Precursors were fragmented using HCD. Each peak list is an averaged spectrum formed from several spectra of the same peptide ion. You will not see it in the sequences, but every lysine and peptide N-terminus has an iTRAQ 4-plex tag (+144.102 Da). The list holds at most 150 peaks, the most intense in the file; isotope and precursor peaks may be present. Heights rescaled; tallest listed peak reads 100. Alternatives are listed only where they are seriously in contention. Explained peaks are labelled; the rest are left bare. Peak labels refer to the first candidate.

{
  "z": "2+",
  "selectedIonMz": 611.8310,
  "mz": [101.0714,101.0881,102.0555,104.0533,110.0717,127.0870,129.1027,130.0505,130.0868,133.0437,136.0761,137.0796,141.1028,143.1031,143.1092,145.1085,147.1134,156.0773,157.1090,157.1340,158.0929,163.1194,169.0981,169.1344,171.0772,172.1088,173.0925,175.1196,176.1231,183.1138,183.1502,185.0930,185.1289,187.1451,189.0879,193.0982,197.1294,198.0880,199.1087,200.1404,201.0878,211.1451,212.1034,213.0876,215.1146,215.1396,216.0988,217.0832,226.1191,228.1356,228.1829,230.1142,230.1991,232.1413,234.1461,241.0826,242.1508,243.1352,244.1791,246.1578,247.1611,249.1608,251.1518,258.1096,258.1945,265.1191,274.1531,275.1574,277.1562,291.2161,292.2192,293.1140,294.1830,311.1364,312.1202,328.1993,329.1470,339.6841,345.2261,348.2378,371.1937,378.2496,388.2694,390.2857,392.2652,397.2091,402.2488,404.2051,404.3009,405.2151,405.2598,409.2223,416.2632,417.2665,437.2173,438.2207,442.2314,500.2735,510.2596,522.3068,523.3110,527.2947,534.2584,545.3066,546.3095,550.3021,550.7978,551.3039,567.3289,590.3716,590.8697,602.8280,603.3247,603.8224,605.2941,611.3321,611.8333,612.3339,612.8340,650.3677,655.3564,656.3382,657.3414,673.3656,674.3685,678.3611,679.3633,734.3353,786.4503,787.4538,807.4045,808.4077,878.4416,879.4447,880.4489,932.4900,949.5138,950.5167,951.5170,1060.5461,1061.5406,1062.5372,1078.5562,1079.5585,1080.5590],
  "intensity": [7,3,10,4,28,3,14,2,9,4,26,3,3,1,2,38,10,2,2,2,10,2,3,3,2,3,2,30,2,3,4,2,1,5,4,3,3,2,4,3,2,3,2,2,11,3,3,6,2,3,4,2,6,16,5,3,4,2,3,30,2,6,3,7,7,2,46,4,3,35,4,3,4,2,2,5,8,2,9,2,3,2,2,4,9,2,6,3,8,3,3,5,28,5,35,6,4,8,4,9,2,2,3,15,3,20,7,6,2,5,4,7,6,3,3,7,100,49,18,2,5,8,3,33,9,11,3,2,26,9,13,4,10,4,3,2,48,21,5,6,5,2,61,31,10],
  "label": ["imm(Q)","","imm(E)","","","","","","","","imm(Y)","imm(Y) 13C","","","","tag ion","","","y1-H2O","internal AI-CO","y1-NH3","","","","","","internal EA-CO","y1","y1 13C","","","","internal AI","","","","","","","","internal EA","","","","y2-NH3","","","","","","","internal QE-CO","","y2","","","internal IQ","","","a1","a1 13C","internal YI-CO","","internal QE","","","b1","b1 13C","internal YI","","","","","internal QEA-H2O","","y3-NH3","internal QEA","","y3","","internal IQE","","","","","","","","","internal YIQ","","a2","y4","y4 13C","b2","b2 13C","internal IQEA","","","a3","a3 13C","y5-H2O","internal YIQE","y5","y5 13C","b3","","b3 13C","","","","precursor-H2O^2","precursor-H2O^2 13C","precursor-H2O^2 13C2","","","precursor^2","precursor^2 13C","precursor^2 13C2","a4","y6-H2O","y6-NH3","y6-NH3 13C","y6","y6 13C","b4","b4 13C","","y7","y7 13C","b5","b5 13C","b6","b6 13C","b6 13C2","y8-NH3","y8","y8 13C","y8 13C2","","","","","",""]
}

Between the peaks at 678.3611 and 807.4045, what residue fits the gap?
For a gap of 129.0434, the match is glutamate (E), with residue mass 129.0426.

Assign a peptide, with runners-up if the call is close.
#1 EYIQEAIGR (secure, 99%)

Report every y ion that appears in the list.
y1, y2, y3, y4, y5, y6, y7 and y8.

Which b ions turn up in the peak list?
b1, b2, b3, b4, b5 and b6.